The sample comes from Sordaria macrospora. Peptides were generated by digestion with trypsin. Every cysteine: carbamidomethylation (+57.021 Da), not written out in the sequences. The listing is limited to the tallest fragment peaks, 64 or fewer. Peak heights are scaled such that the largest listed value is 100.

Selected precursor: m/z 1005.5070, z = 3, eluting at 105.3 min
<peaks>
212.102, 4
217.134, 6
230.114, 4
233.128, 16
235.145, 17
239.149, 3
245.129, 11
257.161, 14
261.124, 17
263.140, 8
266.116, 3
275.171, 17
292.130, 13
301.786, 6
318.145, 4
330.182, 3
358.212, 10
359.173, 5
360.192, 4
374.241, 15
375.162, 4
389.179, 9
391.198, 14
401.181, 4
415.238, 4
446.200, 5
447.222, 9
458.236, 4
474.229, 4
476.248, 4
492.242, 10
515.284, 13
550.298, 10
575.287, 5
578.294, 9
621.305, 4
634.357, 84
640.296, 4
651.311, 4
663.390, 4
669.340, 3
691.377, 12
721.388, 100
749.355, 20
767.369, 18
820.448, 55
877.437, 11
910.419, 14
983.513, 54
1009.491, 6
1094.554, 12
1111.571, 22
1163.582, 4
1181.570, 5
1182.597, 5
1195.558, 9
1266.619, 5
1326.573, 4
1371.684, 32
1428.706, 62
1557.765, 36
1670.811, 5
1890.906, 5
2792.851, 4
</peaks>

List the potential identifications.
VYQTFGAPFLGYLQ(deam)GPYQYVSPYVQK, high, 99%

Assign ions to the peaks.
ion	m/z
y6	721.388
y5	634.357
y12	1428.706
y7	820.448
y8	983.513
y13	1557.765
y11	1371.684
y9	1111.571
b7-H2O	749.355
b7	767.369
int. PY	261.124
a2	235.145
y2	275.171
int. PY-CO	233.128
y3	374.241
b3	391.198
y2-H2O	257.161
int. YQ	292.130
y9-NH3	1094.554
int. PFLGYL	691.377
b2-H2O	245.129
b4	492.242
int. PFL	358.212
int. PYQ	389.179
int. PFLGY	578.294
int. YVSP	447.222
b2	263.140
b11	1181.570
y16	1890.906
y14	1670.811
int. GPYQ	446.200
int. QT-H2O	212.102
b5-H2O	621.305
b11-H2O	1163.582
int. QT	230.114
int. GPY	318.145
int. PYQYV	651.311
int. PYV	360.192
b4-H2O	474.229

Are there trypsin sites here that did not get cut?
It has none.

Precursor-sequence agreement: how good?
Compared with the calculated m/z (1005.5040), the error amounts to +3.0 ppm.

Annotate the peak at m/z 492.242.
Ion b4 is the peak at m/z 492.242: the first 4 residues (VYQT), charge 1+.

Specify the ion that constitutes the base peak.
m/z 721.388 represents y6, namely the last 6 residues (SPYVQK), charge 1+.